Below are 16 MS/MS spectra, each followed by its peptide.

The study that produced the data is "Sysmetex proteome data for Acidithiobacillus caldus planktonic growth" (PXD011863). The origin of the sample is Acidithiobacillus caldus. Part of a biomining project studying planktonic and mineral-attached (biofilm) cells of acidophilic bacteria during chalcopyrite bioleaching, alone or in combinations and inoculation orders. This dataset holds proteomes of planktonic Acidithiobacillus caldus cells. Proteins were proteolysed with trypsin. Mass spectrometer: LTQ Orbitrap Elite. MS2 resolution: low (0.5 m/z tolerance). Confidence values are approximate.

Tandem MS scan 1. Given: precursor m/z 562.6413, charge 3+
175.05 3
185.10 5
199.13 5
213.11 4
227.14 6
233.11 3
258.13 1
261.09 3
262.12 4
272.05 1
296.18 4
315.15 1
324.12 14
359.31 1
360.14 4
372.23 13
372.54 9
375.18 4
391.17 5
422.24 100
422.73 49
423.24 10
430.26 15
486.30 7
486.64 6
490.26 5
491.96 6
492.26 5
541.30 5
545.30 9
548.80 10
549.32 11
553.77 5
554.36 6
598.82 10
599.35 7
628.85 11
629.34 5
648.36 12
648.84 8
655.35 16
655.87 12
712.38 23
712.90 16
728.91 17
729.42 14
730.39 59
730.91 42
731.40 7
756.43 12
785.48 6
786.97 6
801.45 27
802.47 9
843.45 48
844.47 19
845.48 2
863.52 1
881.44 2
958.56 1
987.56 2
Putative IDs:
  VLFPDRDAARDALAR	near certain
Calculated mass: 1684.9009 Da
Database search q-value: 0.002
Source protein: Uncharacterized protein (BAE27_00410, A0A1E7YXE1)
Protein's organism: Acidithiobacillus caldus
Precursor neutral mass: 1684.902 Da
Assignments: y1 = 175.05 | a2 = 185.10 | b2 = 213.11 | b3 = 360.14 | y10³⁺ = 372.23 | y8²⁺ or b7²⁺ = 422.24 | y4 = 430.26 | y5 = 545.30 | y10-H2O²⁺ = 548.80 | b5-H2O = 554.36 | b11²⁺ = 628.85 | b14²⁺ = 756.43 | y8 or b7 = 843.45 | y9 = 958.56

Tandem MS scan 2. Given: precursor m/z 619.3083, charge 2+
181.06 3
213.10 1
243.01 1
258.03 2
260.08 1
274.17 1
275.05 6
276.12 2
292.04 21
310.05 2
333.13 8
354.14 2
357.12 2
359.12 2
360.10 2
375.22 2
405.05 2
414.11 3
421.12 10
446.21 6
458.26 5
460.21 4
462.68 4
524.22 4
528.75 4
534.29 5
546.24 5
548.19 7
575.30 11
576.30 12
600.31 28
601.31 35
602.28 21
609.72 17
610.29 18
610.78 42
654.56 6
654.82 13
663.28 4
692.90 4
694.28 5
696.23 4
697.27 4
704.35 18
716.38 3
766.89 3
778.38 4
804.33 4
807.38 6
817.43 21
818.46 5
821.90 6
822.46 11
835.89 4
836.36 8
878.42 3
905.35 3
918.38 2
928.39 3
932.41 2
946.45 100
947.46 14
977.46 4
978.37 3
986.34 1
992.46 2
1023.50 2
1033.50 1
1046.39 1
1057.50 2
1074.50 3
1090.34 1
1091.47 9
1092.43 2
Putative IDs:
  YQELEEIWK	near certain
Calculated mass: 1236.6027 Da
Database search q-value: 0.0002
Source protein: Chaperone protein ClpB (clpB, A0A1E7YLA4)
Protein's organism: Acidithiobacillus caldus
Precursor neutral mass: 1236.602 Da
Assignments: b2-NH3 = 275.05 | b2 = 292.04 | y2 = 333.13 | b3 = 421.12 | y3 = 446.21 | b4 = 534.29 | y4 = 575.30 | prec-H2O²⁺ = 610.29 | b5 = 663.28 | y5 = 704.35 | y6 = 817.43 | y6 M+1 = 818.46 | b7 = 905.35 | y7-H2O = 928.39 | y7 = 946.45 | y7 M+1 = 947.46 | b8 = 1091.47 | b8 M+1 = 1092.43

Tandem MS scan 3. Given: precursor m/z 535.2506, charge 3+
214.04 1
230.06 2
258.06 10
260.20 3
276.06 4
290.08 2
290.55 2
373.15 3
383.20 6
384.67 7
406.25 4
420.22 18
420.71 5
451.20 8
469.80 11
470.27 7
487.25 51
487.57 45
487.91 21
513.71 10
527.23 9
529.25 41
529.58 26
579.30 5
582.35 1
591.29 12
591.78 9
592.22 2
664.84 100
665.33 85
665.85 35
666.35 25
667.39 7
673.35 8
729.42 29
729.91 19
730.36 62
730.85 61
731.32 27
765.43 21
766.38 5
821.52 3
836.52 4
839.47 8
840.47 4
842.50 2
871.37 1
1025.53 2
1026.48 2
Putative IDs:
  GSMFRPGPAFYMDK	near certain
Calculated mass: 1602.7323 Da
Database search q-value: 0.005
Source protein: Fructose-1,6-bisphosphatase (BAE27_14775, A0A1E7YJ03)
Protein's organism: Acidithiobacillus caldus
Precursor neutral mass: 1602.730 Da
Assignments: b3-H2O = 258.06 | b3 = 276.06 | b9²⁺ = 451.20 | y12³⁺ = 487.25 | y9²⁺ = 513.71 | prec-H2O³⁺ = 529.25 | b5 = 579.30 | y10²⁺ = 591.29 | y11²⁺ = 664.84 | b13²⁺ = 729.42 | y12²⁺ = 730.36 | y7 = 871.37 | y9 = 1025.53

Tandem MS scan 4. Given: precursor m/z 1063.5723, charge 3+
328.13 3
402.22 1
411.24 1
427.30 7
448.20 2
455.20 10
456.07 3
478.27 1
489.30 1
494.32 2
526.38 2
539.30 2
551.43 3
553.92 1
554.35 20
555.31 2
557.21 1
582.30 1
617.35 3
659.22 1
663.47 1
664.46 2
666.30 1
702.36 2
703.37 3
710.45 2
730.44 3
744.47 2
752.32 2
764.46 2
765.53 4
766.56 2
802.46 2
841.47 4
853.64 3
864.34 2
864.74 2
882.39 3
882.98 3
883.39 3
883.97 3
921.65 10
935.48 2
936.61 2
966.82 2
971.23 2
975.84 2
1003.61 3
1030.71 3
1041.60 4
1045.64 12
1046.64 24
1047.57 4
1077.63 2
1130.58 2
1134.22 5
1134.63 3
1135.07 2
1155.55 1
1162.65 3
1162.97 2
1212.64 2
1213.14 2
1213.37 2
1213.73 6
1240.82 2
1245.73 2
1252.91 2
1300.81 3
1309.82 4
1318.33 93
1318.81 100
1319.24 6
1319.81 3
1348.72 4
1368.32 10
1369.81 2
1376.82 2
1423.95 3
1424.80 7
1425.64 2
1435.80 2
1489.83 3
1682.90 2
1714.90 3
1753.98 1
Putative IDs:
  (pyro)-QPFVVPLTGGLNLSTPSWAYGVGVTLGALYK	near certain
Calculated mass: 3187.6958 Da
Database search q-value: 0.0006
Source protein: Membrane protein involved in aromatic hydrocarbon degradation (BAE27_03005, A0A1E7YQD2)
Protein's organism: Acidithiobacillus caldus
Precursor neutral mass: 3187.695 Da
Assignments: a3 = 328.13 | a4 = 427.30 | b4 = 455.20 | b4 M+1 = 456.07 | y4 = 494.32 | y5 = 551.43 | b5 = 554.35 | b5 M+1 = 555.31 | y7 = 765.53 | y7 M+1 = 766.56 | y16²⁺ = 841.47 | y17-H2O²⁺ = 882.98 | y9 = 921.65 | y10-NH3 = 1003.61 | y11 = 1077.63 | y22²⁺ = 1134.22 | y23²⁺ = 1162.65 | y26²⁺ = 1318.33 | b15-H2O = 1489.83

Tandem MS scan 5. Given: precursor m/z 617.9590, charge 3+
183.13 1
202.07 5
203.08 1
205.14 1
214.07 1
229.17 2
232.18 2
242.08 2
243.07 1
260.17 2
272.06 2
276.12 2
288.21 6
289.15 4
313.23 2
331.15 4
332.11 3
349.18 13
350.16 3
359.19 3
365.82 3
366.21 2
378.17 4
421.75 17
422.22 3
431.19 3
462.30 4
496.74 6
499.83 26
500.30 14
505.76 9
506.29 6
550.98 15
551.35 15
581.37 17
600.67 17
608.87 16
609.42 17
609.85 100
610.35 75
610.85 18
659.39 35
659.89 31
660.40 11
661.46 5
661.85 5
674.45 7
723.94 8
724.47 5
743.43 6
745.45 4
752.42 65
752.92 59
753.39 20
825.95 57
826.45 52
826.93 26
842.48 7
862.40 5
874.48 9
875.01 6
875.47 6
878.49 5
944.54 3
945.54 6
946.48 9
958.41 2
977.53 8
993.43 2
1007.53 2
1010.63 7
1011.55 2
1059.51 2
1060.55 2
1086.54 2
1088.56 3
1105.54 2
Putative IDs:
  NSFGEVGYRPPEASADR	near certain
Calculated mass: 1850.8547 Da
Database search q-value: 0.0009
Source protein: Phospholipid-binding protein (BAE27_00820, A0A1E7YT17)
Protein's organism: Acidithiobacillus caldus
Precursor neutral mass: 1850.855 Da
Assignments: b2 = 202.07 | y5²⁺ = 260.17 | b3-H2O = 331.15 | b3 = 349.18 | b3 M+1 = 350.16 | y8²⁺ = 421.75 | y4-NH3 = 431.19 | y9²⁺ = 499.83 | b9²⁺ = 505.76 | y15³⁺ = 550.98 | y10²⁺ = 581.37 | y11²⁺ = 609.85 | y12²⁺ = 659.39 | y13²⁺ = 723.94 | y7 = 745.45 | y14²⁺ = 752.42 | y15²⁺ = 825.95 | y8 = 842.48 | b9 = 1010.63 | b9 M+1 = 1011.55

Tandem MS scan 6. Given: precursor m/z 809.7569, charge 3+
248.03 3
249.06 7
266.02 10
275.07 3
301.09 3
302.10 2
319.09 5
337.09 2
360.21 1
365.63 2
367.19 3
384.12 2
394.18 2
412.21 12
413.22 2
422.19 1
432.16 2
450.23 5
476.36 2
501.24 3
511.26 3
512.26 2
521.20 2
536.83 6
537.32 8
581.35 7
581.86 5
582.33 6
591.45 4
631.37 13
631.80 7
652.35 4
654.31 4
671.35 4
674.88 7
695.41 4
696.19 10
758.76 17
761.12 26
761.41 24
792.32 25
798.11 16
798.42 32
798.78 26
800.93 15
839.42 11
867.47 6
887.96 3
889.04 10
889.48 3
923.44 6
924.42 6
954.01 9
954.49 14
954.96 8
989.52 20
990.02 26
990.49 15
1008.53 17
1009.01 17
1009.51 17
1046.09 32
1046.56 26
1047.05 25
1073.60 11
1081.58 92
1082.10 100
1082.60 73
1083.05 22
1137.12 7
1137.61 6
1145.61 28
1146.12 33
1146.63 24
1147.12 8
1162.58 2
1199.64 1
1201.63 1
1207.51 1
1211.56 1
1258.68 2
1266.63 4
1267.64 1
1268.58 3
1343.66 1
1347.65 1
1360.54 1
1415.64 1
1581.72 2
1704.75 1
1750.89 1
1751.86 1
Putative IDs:
  HQAIAMVEAEGEPNRVLAVHQK	near certain
Calculated mass: 2426.2489 Da
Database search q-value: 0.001
Source protein: Protein GrpE (grpE, A0A1E7YX74)
Protein's organism: Acidithiobacillus caldus
Precursor neutral mass: 2426.249 Da
Assignments: b2-H2O = 248.03 | b2-NH3 = 249.06 | b2 = 266.02 | y2 = 275.07 | b3-H2O = 319.09 | b3 = 337.09 | y3-H2O = 394.18 | y3 = 412.21 | y3 M+1 = 413.22 | b4 = 450.23 | y4 = 511.26 | b5 = 521.20 | y10²⁺ = 581.35 | b6 = 652.35 | y6 = 695.41 | b21³⁺ = 761.12 | y15²⁺ = 839.42 | y17²⁺ = 954.49 | y18²⁺ = 989.52 | b19²⁺ = 1009.01 | y19²⁺ = 1046.09 | y20²⁺ = 1081.58 | b11 = 1137.61 | y21²⁺ = 1145.61 | b12 = 1266.63 | b12 M+1 = 1267.64

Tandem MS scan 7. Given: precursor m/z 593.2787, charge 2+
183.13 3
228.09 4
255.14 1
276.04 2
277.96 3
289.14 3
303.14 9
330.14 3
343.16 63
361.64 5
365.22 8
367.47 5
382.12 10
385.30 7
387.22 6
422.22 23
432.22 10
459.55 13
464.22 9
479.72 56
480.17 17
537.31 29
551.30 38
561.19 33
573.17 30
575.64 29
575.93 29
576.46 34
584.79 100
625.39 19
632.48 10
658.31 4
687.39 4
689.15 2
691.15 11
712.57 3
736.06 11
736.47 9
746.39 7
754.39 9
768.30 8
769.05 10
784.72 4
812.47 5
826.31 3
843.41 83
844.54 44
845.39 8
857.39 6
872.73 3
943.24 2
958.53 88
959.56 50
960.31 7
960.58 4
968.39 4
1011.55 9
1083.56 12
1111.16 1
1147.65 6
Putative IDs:
  INDPNAEEQR	near certain
Calculated mass: 1184.5422 Da
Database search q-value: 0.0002
Source protein: Chaperone protein ClpB (clpB, A0A1E7YLA4)
Protein's organism: Acidithiobacillus caldus
Precursor neutral mass: 1184.543 Da
Assignments: b2 = 228.09 | y2 = 303.14 | b3 = 343.16 | b4-H2O or y7²⁺ = 422.22 | y3 = 432.22 | y8²⁺ = 479.72 | y4 = 561.19 | b6 = 625.39 | y5 = 632.48 | b7-H2O = 736.47 | y6 = 746.39 | b7 = 754.39 | y7-NH3 = 826.31 | y7 = 843.41 | y7 M+1 = 844.54 | y8 = 958.53 | y8 M+1 = 959.56 | b9 = 1011.55

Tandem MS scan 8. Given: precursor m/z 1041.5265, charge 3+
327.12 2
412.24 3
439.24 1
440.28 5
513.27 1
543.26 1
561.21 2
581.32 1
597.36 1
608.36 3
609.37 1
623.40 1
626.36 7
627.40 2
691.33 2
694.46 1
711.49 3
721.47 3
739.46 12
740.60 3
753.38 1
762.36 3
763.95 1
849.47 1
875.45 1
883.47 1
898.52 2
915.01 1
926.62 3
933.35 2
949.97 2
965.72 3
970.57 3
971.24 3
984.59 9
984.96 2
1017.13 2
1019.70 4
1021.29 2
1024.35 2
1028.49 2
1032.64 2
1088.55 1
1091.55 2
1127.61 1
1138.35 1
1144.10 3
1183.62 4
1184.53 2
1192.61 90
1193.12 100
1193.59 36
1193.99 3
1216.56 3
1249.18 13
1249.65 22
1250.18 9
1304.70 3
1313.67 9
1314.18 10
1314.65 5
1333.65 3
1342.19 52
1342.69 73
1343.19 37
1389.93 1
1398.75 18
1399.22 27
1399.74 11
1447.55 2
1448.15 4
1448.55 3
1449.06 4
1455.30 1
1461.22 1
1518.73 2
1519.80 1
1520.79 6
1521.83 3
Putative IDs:
  AAALLGELPSWDATSLHDALQSLAAAESEGK	very likely
Calculated mass: 3121.5568 Da
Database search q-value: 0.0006
Precursor neutral mass: 3121.558 Da
Assignments: b5 = 440.28 | b7-H2O = 608.36 | b7-H2O M+1 = 609.37 | b7 = 626.36 | b7 M+1 = 627.40 | a8 = 711.49 | b8-H2O = 721.47 | b8 = 739.46 | b8 M+1 = 740.60 | y8 = 762.36 | y28³⁺ = 970.57 | y22²⁺ = 1144.10 | y23-H2O²⁺ = 1183.62 | y23²⁺ = 1192.61 | b24²⁺ = 1216.56 | y24²⁺ = 1249.18 | y25-H2O²⁺ = 1304.70 | y25²⁺ = 1313.67 | y26²⁺ = 1342.19 | y27²⁺ = 1398.75

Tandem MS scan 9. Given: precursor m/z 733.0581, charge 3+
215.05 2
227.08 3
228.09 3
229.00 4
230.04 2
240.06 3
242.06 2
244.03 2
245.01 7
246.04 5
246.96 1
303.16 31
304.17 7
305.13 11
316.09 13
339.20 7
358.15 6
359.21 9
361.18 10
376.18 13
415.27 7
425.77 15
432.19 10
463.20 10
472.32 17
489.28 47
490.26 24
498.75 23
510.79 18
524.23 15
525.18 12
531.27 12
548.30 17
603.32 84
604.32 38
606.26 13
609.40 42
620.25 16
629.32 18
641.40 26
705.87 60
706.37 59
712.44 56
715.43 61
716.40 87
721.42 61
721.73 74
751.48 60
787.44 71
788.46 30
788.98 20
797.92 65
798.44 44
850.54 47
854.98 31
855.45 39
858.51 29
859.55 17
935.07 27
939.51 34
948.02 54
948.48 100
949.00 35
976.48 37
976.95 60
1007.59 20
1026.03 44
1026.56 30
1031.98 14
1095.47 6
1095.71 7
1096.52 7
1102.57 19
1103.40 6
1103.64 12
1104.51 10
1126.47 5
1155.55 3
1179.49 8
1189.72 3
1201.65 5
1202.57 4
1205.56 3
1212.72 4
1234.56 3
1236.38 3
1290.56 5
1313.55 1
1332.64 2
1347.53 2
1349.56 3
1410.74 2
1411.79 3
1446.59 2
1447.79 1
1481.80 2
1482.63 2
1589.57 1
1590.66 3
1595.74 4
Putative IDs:
  QLLNTAVANAVDEAALNWGVK	near certain
Calculated mass: 2196.1539 Da
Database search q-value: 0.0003
Precursor neutral mass: 2196.152 Da
Assignments: y2-H2O = 228.09 | b2 = 242.06 | y3 = 303.16 | y4-NH3 = 472.32 | y4 = 489.28 | b10²⁺ = 498.75 | b11²⁺ = 548.30 | y5 = 603.32 | y5 M+1 = 604.32 | b12²⁺ = 606.26 | b6 = 641.40 | b14²⁺ = 705.87 | a7 = 712.44 | y6 = 716.40 | y7 = 787.44 | y7 M+1 = 788.46 | b16-H2O²⁺ = 788.98 | b16²⁺ = 797.92 | b17²⁺ = 854.98 | y8 = 858.51 | y8 M+1 = 859.55 | b18²⁺ = 948.48 | b19²⁺ = 976.95 | b20²⁺ = 1026.03 | b11 = 1095.71 | y10 = 1102.57 | y10 M+1 = 1103.40 | y11 = 1201.65 | y11 M+1 = 1202.57 | b14 = 1410.74 | b15 = 1481.80 | b15 M+1 = 1482.63

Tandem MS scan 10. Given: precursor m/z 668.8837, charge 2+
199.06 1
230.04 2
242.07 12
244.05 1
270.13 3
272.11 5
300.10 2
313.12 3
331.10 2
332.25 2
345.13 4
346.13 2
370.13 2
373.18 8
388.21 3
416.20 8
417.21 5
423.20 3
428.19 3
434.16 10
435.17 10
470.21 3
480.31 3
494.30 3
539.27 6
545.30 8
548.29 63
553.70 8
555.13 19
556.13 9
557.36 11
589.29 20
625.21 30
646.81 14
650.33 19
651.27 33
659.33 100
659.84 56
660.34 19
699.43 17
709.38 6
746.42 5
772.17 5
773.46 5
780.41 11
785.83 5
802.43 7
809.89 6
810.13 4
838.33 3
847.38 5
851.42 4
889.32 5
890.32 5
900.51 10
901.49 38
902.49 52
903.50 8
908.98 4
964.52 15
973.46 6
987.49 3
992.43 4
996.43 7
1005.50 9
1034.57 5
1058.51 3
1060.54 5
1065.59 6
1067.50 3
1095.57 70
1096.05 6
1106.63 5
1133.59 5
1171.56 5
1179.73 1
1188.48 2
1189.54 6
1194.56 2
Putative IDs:
  IQPEAVAAAITPR	near certain
Calculated mass: 1335.7510 Da
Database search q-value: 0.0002
Precursor neutral mass: 1335.753 Da
Assignments: b2 = 242.07 | y2 = 272.11 | y3 = 373.18 | y9²⁺ = 435.17 | y11²⁺ = 548.29 | y5 = 557.36 | prec-H2O²⁺ = 659.84 | y7 = 699.43 | b7 = 709.38 | b8 = 780.41 | b9 = 851.42 | b10 = 964.52 | b11 = 1065.59 | y11 = 1095.57

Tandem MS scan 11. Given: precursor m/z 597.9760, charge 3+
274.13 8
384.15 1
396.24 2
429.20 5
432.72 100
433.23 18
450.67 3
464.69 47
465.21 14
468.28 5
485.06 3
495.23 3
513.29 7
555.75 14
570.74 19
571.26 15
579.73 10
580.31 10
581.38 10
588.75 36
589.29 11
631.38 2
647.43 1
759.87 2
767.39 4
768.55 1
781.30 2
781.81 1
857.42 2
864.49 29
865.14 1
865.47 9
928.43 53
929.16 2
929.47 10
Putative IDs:
  GHHAPEDLAPPPAIDVR	very likely
Calculated mass: 1790.9064 Da
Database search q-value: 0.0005
Source protein: Phospholipid-binding protein (BAE27_00820, A0A1E7YT17)
Protein's organism: Acidithiobacillus caldus
Precursor neutral mass: 1790.906 Da
Assignments: y2 = 274.13 | b8²⁺ = 429.20 | y8²⁺ = 432.72 | b9²⁺ = 464.69 | y9²⁺ = 468.28 | b10²⁺ = 513.29 | b15²⁺ = 759.87 | y7 = 767.39 | y7 M+1 = 768.55 | b8 = 857.42 | y8 = 864.49 | b9 = 928.43

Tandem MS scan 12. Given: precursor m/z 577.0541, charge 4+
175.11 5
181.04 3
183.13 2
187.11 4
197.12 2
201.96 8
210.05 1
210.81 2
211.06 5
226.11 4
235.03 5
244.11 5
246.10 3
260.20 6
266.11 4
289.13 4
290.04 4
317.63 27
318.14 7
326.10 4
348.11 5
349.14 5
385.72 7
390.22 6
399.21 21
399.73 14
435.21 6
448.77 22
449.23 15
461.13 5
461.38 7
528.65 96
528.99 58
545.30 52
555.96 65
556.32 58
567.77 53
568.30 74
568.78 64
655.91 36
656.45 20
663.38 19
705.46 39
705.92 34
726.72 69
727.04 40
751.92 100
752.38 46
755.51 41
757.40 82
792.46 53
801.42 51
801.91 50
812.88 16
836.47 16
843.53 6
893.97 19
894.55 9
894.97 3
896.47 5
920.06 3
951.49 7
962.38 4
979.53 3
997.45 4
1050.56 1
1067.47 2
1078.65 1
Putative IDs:
  ARPGHDYVVTGYRDHIHAIK	very likely
Calculated mass: 2304.1876 Da
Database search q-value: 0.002
Source protein: Pyruvate dehydrogenase E1 component subunit alpha (pdhA, A0A1E7YTB1)
Protein's organism: Acidithiobacillus caldus
Precursor neutral mass: 2304.187 Da
Assignments: b2-NH3 = 211.06 | b6²⁺ = 317.63 | b7²⁺ = 399.21 | b8²⁺ = 448.77 | y11²⁺ = 655.91 | y12²⁺ = 705.46 | y14²⁺ = 836.47 | y15²⁺ = 893.97 | b8 = 896.47

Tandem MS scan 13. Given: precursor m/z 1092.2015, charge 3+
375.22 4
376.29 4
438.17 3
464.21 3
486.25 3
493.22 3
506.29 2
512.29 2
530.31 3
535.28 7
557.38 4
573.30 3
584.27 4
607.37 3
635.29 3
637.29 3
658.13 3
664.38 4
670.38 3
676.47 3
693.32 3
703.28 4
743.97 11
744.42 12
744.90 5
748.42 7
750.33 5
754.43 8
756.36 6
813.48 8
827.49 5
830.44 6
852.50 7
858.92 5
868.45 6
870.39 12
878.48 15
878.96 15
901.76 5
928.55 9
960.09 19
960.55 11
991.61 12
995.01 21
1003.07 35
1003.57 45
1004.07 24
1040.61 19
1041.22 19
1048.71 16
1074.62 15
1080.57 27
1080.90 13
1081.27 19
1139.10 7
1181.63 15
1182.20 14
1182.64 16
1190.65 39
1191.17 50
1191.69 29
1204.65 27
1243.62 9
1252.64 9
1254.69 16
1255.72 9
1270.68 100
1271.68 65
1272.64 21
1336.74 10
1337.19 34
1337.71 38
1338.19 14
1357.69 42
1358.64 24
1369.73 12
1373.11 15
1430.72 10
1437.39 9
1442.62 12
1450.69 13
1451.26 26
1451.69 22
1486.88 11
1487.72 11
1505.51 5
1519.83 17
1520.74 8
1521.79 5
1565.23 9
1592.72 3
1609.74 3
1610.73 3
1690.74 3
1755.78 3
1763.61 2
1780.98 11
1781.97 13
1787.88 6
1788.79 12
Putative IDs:
  GVFAYNDKPLVSIDFNHSPASSTYESSLTK	near certain
Calculated mass: 3273.5830 Da
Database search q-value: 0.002
Source protein: Type I glyceraldehyde-3-phosphate dehydrogenase (BAE27_14765, A0A1E7YJ75)
Protein's organism: Acidithiobacillus caldus
Precursor neutral mass: 3273.583 Da
Assignments: b4 = 375.22 | y5 = 535.28 | b6-NH3 = 635.29 | y6 = 664.38 | b7-NH3 = 750.33 | b21³⁺ = 754.43 | y7 = 827.49 | y16²⁺ or b8-NH3 = 878.48 | y8 = 928.55 | b18²⁺ = 1003.07 | y28³⁺ = 1040.61 | y22-H2O²⁺ = 1181.63 | y22²⁺ = 1190.65 | b11 = 1204.65 | y12-H2O = 1252.64 | y23²⁺ = 1254.69 | y12 = 1270.68 | y12 M+1 = 1271.68 | y13 = 1357.69 | y13 M+1 = 1358.64 | y26²⁺ = 1450.69 | b14 = 1519.83 | b14 M+1 = 1520.74 | b29²⁺ = 1565.23 | y16 = 1755.78 | b16 = 1780.98 | b16 M+1 = 1781.97

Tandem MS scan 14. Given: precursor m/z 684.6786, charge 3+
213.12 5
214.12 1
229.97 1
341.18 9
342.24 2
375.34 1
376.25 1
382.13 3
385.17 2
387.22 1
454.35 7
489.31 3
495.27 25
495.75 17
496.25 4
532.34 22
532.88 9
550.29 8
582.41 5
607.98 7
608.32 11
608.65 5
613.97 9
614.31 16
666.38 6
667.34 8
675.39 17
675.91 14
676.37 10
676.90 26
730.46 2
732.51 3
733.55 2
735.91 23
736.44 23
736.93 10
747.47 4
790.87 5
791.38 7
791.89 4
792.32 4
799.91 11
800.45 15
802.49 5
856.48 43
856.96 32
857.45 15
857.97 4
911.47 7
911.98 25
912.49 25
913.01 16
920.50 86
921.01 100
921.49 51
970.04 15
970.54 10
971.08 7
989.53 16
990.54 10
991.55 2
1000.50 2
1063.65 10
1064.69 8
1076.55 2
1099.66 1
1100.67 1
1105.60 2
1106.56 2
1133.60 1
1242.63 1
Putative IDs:
  IVQLQWHASPC(cam)EDLVEK	near certain
Calculated mass: 2051.0146 Da
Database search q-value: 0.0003
Precursor neutral mass: 2051.014 Da
Assignments: b2 = 213.12 | b3 = 341.18 | b4 = 454.35 | y8²⁺ = 495.27 | b9²⁺ = 532.34 | b5 = 582.41 | y15³⁺ = 614.31 | y6 = 732.51 | y12²⁺ = 735.91 | y13-H2O²⁺ = 790.87 | y13²⁺ = 799.91 | y14²⁺ = 856.48 | y15-H2O²⁺ = 911.47 | y15²⁺ = 920.50 | y16²⁺ = 970.04 | y8 = 989.53 | y8 M+1 = 990.54 | b9 = 1063.65 | b9 M+1 = 1064.69 | y9 = 1076.55

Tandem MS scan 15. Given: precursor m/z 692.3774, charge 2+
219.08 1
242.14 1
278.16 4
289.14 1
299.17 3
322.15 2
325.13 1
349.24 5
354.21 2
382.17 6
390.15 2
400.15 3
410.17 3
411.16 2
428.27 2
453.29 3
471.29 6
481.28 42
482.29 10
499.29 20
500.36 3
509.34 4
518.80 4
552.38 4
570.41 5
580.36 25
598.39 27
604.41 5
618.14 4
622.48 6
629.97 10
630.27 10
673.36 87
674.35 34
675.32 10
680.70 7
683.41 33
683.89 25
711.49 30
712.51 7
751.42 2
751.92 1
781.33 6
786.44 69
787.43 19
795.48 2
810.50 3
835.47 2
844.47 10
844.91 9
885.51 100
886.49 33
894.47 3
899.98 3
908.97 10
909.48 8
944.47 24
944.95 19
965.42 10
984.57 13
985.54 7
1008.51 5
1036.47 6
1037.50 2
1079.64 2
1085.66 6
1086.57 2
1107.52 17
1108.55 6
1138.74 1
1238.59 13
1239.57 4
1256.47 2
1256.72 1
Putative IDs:
  GGIATVVIPADNEK	near certain
Calculated mass: 1382.7405 Da
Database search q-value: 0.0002
Source protein: Lon protease (lon, A0A1E7YVH2)
Protein's organism: Acidithiobacillus caldus
Precursor neutral mass: 1382.740 Da
Assignments: b4 = 299.17 | b5-H2O = 382.17 | y3 = 390.15 | b5 = 400.15 | a6 = 471.29 | b6-H2O = 481.28 | b6-H2O M+1 = 482.29 | b6 = 499.29 | b6 M+1 = 500.36 | b7-H2O = 580.36 | b7 = 598.39 | y6 = 673.36 | y6 M+1 = 674.35 | prec-H2O²⁺ = 683.41 | b8 = 711.49 | b8 M+1 = 712.51 | y7 = 786.44 | y7 M+1 = 787.43 | y8 = 885.51 | y8 M+1 = 886.49 | y9 = 984.57 | y9 M+1 = 985.54 | y10 = 1085.66 | y10 M+1 = 1086.57

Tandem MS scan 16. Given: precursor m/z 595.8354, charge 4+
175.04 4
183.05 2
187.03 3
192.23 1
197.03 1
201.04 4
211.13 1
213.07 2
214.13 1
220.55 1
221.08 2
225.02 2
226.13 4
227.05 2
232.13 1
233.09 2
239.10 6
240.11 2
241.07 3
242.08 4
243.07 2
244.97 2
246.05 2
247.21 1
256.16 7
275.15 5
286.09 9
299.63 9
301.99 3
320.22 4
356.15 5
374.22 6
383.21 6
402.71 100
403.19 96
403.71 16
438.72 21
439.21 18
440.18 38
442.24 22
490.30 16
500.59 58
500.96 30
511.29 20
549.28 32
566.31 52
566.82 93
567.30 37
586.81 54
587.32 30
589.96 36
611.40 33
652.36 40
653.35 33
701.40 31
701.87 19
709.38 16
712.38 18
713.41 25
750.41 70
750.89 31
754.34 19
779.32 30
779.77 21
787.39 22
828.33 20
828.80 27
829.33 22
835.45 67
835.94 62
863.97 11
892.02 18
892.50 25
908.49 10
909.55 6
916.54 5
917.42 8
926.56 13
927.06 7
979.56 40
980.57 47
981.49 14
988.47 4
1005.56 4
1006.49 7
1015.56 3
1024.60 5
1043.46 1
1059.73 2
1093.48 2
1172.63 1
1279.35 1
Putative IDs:
  LLRLDPSLAPHLQSGALSAGHAR	near certain
Calculated mass: 2379.3135 Da
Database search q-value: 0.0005
Source protein: Chromosome partitioning protein ParB (BAE27_14980, A0A1E7YWR8)
Protein's organism: Acidithiobacillus caldus
Precursor neutral mass: 2379.312 Da
Assignments: y1 = 175.04 | y5²⁺ = 256.16 | y6²⁺ = 299.63 | y7²⁺ = 356.15 | y4 = 440.18 | b9²⁺ = 490.30 | y5 = 511.29 | b5 = 611.40 | y14²⁺ = 701.40 | b21³⁺ = 712.38 | b16²⁺ = 835.45 | b17²⁺ = 892.50 | b8 = 908.49 | b8 M+1 = 909.55 | y10 or b18-H2O²⁺ = 926.56 | b9 = 979.56